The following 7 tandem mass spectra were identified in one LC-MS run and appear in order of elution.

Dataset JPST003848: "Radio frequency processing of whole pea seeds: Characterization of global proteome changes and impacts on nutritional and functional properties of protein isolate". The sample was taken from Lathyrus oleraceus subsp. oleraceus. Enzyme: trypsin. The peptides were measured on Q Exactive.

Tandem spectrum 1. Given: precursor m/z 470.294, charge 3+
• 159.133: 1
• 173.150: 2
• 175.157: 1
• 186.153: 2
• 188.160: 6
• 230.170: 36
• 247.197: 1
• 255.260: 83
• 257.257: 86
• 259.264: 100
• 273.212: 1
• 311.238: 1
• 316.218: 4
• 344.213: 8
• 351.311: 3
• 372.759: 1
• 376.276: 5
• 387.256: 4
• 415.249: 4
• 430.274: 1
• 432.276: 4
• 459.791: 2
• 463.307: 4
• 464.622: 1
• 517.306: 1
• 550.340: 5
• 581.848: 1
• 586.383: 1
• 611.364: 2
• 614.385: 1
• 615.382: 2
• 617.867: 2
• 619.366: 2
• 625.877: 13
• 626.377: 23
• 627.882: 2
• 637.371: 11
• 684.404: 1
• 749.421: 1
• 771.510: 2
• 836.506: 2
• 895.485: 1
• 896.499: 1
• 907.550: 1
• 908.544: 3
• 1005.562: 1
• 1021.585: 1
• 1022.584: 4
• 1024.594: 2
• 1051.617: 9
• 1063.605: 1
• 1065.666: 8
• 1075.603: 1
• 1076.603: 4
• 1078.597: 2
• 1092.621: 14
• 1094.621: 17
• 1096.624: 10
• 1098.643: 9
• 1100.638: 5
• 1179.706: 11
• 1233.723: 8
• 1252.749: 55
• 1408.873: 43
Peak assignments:
  376.276 y1 +K[TMT6plex]
  463.307 y2 +S
  550.340 y3 +S
  637.371 y4 +S
  1065.666 y6 +AK[TMT6plex]
  344.213 b1 +[TMT6plex]-N
  415.249 b2 +A
  430.274 b4^2 +K[TMT6plex]S
  517.306 b6^2 +SS
  619.366 y4-H2O
  316.218 a1
  387.256 a2
  464.622 p-NH3^3
  1408.873 p
  230.170 intact tag
Proposed peptide: [TMT6plex]-NAK[TMT6plex]SSSK[TMT6plex] - fairly high
Precursor neutral mass: 1407.860 Da

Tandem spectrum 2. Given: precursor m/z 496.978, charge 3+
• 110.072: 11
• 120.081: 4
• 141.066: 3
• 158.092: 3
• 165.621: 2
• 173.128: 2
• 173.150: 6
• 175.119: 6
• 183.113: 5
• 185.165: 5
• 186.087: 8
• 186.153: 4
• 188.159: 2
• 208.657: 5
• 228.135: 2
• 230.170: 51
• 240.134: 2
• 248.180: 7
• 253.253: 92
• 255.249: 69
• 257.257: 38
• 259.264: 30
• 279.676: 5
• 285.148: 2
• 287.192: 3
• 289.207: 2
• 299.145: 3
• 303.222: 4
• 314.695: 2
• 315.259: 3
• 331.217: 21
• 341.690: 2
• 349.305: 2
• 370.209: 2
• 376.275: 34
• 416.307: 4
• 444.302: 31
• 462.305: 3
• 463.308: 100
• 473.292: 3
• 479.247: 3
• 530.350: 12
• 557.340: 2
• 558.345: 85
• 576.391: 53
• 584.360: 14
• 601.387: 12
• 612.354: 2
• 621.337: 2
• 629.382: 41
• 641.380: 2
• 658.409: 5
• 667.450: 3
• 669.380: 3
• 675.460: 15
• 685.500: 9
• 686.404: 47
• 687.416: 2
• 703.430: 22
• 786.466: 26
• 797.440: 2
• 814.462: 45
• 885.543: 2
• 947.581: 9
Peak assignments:
  376.275 y1 +K[TMT6plex]
  463.308 y2 +S
  576.391 y3 +I
  675.460 y4 +V
  331.217 b1 +[TMT6plex]-T
  444.302 b2 +L
  558.345 b3 +N
  629.382 b4 +A
  686.404 b5 +G
  814.462 b6 +Q
  612.354 b4-NH3
  669.380 b5-NH3
  797.440 b6-NH3
  303.222 a1
  416.307 a2
  530.350 a3
  601.387 a4
  658.409 a5
  786.466 a6
  158.092 int NA-CO
  186.087 int NA
  228.135 int LN
  230.170 intact tag
Proposed peptide: [TMT6plex]-TLNAGQVISK[TMT6plex] - high
Precursor neutral mass: 1487.912 Da

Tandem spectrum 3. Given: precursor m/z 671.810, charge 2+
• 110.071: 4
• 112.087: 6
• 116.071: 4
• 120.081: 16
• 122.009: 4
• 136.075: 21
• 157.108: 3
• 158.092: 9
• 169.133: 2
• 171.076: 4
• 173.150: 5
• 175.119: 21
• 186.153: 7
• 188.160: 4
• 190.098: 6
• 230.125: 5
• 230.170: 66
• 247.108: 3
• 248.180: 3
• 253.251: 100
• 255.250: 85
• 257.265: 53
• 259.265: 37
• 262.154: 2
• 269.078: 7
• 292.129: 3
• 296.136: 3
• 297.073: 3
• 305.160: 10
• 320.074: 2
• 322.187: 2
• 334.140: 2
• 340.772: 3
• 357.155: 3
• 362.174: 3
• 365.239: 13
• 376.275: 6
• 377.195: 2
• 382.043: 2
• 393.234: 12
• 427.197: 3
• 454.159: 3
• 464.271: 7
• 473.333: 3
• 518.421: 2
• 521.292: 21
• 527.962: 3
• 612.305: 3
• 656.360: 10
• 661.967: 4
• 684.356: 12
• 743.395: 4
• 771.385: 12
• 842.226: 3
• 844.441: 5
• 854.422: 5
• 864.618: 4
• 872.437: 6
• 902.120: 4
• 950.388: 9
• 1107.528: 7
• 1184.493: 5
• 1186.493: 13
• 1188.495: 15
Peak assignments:
  175.119 y1 +R
  322.187 y2 +F
  950.388 y8
  393.234 b1 +[+229.1629]-Y
  464.271 b2 +A
  521.292 b3 +G
  684.356 b4 +Y
  771.385 b5 +S
  872.437 b6 +T
  157.108 y1-H2O
  158.092 y1-NH3
  305.160 y2-NH3
  454.159 y3-NH3
  854.422 b6-H2O
  365.239 a1
  656.360 a4
  743.395 a5
  844.441 a6
  292.129 int AGY
  112.087 imm. R-NH3
  120.081 imm. F
  136.075 imm. Y
  230.170 intact tag
Proposed peptide: [+229.1629]-YAGYSTC[+45.9877]FR - fairly high
Protein: serine--tRNA ligase (KIW84_064047, A0A9D5AAJ3) | Residues: 258-266 | Precursor neutral mass: 1341.605 Da

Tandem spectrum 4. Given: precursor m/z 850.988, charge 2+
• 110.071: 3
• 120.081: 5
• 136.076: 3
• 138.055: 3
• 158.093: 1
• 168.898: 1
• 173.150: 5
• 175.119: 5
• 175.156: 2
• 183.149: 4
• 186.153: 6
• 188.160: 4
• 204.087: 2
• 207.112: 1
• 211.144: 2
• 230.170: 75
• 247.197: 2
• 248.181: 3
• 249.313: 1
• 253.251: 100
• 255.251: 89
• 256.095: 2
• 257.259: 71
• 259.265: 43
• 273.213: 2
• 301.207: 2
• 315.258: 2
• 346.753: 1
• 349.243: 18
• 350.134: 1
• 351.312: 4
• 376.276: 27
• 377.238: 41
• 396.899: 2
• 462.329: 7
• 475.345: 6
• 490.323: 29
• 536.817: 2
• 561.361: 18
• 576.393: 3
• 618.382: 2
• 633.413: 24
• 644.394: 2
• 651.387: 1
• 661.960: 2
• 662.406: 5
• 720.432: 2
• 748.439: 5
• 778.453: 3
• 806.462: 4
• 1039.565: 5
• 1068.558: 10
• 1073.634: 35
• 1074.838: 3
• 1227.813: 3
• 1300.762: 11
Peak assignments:
  376.276 y1 +K[TMT6plex]
  475.345 y2 +V
  576.393 y3 +T
  633.413 y4 +G
  748.439 y5 +D
  1039.565 y8 +GSF
  377.238 b1 +[TMT6plex]-F
  490.323 b2 +L
  561.361 b3 +A
  662.406 b4 +T
  806.462 b6 +GS
  1068.558 b8 +FD
  644.394 b4-H2O
  349.243 a1
  462.329 a2
  350.134 int SFD
  120.081 imm. F
  230.170 intact tag
Proposed peptide: [TMT6plex]-FLATGSFDGTVK[TMT6plex] - high
Precursor neutral mass: 1699.961 Da

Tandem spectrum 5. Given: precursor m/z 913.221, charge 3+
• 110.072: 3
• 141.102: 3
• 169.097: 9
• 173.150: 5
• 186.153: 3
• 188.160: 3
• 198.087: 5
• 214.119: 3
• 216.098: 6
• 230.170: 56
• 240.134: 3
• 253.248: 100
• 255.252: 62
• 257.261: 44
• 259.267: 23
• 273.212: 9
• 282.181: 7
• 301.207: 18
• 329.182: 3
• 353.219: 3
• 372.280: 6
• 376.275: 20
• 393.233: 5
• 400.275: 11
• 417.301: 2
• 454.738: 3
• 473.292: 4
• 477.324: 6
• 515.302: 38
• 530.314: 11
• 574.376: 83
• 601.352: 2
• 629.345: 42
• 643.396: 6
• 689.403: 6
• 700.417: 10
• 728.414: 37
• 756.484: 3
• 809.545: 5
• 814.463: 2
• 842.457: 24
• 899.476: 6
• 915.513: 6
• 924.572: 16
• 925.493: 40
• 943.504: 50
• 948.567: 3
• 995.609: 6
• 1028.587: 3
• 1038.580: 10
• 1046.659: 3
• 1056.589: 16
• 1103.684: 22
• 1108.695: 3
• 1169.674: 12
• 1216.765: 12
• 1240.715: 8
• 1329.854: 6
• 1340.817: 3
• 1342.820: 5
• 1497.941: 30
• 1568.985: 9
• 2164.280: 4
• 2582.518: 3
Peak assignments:
  376.275 y1 +K[TMT6plex]
  477.324 y2 +T
  574.376 y3 +P
  689.403 y4 +D
  1046.659 y5 +K[TMT6plex]
  1103.684 y6 +G
  1216.765 y7 +I
  1329.854 y8 +L
  1497.941 y10 +PA
  1568.985 y11 +A
  301.207 b1 +[TMT6plex]-A
  400.275 b2 +V
  515.302 b3 +D
  629.345 b4 +N
  728.414 b5 +V
  842.457 b6 +N
  943.504 b7 +T
  1056.589 b8 +I
  1169.674 b9 +I
  1240.715 b10 +A
  2164.280 b17
  925.493 b7-H2O
  1038.580 b8-H2O
  273.212 a1
  372.280 a2
  601.352 a4
  700.417 a5
  814.463 a6
  915.513 a7
  1028.587 a8
  141.102 int AP-CO
  169.097 int AP
  198.087 int NT-H2O
  214.119 int NV
  216.098 int NT
  240.134 int APA
  282.181 int IAP
  329.182 int NTI
  353.219 int IAPA
  473.292 int K[TMT6plex]D
  530.314 int GK[TMT6plex]D
  643.396 int IGK[TMT6plex]D
  809.545 int PALIGK[TMT6plex]
  230.170 intact tag
Proposed peptide: [TMT6plex]-AVDNVNTIIAPALIGK[TMT6plex]DPTK[TMT6plex] - high
Protein: phosphopyruvate hydratase (KIW84_031434, A0A9D4XT24) | Residues: 66-85 | Precursor neutral mass: 2736.641 Da

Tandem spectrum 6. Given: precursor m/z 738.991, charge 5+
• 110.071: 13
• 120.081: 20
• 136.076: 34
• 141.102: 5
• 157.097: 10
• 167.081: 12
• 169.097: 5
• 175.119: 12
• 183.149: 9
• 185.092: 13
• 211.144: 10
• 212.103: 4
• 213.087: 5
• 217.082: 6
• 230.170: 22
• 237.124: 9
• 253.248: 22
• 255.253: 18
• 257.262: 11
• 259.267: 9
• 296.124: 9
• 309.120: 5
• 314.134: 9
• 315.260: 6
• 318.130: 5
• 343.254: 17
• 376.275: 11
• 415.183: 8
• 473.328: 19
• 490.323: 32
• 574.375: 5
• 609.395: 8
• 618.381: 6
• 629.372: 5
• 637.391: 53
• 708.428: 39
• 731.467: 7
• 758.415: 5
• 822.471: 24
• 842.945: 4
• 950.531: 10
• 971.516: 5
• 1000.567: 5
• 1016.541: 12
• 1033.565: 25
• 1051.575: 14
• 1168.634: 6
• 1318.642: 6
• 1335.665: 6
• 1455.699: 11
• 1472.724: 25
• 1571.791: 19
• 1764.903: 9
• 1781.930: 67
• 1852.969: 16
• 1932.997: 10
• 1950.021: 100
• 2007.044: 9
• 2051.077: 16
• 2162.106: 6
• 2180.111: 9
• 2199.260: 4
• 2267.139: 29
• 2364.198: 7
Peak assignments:
  175.119 y1 +R
  629.372 y5
  758.415 y6 +E
  1335.665 y10
  1472.724 y11 +H
  1571.791 y12 +V
  842.945 y13^2 +L
  1781.930 y14 +P
  1852.969 y15 +A
  1950.021 y16 +P
  2051.077 y17 +T
  2180.111 y18 +E
  2267.139 y19 +S
  2364.198 y20 +P
  343.254 b1 +[TMT6plex]-I
  490.323 b2 +F
  637.391 b3 +F
  708.428 b4 +A
  822.471 b5 +N
  950.531 b6 +Q
  1051.575 b7 +T
  2007.044 b16
  1318.642 y10-NH3
  1455.699 y11-NH3
  1764.903 y14-NH3
  1932.997 y16-NH3
  2162.106 y18-H2O
  1033.565 b7-H2O
  315.260 a1
  609.395 a3
  141.102 int PA-CO
  157.097 int PS-CO
  167.081 int PS-H2O
  169.097 int PA
  183.149 int LP-CO
  185.092 int PS
  211.144 int LP
  217.082 int SE
  296.124 int PSE-H2O
  314.134 int PSE
  318.130 int SET
  415.183 int PSET
  110.071 imm. H
  120.081 imm. F
  136.076 imm. Y
  230.170 intact tag
Proposed peptide: [TMT6plex]-IFFANQTYLPSETPAPLVHYREEELNNLR - high
Precursor neutral mass: 3689.919 Da

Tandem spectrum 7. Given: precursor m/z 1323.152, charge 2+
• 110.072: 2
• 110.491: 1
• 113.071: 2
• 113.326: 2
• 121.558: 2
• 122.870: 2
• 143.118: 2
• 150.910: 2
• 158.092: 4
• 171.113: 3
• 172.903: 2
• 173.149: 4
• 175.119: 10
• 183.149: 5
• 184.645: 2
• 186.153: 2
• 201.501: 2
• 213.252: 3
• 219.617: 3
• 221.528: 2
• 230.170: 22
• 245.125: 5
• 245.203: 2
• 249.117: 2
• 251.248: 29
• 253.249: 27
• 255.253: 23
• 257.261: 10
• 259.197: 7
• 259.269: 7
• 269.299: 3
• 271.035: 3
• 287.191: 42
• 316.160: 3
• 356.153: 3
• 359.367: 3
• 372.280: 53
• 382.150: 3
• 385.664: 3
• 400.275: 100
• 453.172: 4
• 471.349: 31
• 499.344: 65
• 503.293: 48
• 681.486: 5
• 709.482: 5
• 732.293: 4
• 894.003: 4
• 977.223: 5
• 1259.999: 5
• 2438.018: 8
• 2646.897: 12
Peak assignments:
  175.119 y1 +R
  503.293 y5
  287.191 b1 +[+229.1629]-G
  400.275 b2 +L
  499.344 b3 +V
  709.482 b5 +PL
  158.092 y1-NH3
  245.125 y2-NH3
  316.160 y3-NH3
  259.197 a1
  372.280 a2
  471.349 a3
  681.486 a5
  143.118 int GL-CO
  171.113 int GL
  356.153 int PGSN
  230.170 intact tag
Proposed peptide: [+229.1629]-GLVPLPGSNNESWC[+45.9877]QGLDGLASR - fairly high
Protein: Fructose-bisphosphate aldolase (KIW84_065976, A0A9D4WGV9) | Residues: 142-164 | Precursor neutral mass: 2644.289 Da